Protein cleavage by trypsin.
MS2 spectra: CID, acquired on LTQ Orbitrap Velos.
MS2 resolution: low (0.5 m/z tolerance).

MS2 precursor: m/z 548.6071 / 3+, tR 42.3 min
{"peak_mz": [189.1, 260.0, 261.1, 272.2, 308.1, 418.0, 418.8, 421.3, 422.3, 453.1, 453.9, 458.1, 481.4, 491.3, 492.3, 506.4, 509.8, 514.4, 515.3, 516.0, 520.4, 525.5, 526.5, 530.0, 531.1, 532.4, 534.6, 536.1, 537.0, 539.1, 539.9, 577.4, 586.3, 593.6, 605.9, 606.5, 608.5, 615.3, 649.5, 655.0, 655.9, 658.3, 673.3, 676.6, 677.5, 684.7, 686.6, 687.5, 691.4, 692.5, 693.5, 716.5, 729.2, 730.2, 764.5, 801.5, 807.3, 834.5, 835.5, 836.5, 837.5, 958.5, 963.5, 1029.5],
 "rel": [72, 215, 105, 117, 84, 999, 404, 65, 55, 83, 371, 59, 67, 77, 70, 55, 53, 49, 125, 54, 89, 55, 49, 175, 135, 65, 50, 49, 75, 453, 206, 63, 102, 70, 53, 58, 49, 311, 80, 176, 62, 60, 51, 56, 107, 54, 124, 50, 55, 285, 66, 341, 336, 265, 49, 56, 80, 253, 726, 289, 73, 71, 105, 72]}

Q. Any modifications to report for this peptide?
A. None.

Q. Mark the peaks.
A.
- 272.2: y2
- 615.3: y5
- 308.1: y5^2+
- 801.5: y7
- 530.0: y10^2+
- 729.2: y15^2+
- 586.3: b7
- 673.3: b8
- 958.5: b11
- 1029.5: b12
- 515.3: b6 or b12^2+

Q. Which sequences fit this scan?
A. VSVTAGASGLDAPMDPR, 99%

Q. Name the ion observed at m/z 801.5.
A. m/z 801.5 corresponds to y7, i.e. the last 7 residues (DAPMDPR), charge 1+.

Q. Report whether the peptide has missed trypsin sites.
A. The peptide contains none.

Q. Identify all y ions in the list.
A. y2, y5, y7, y10 and y15.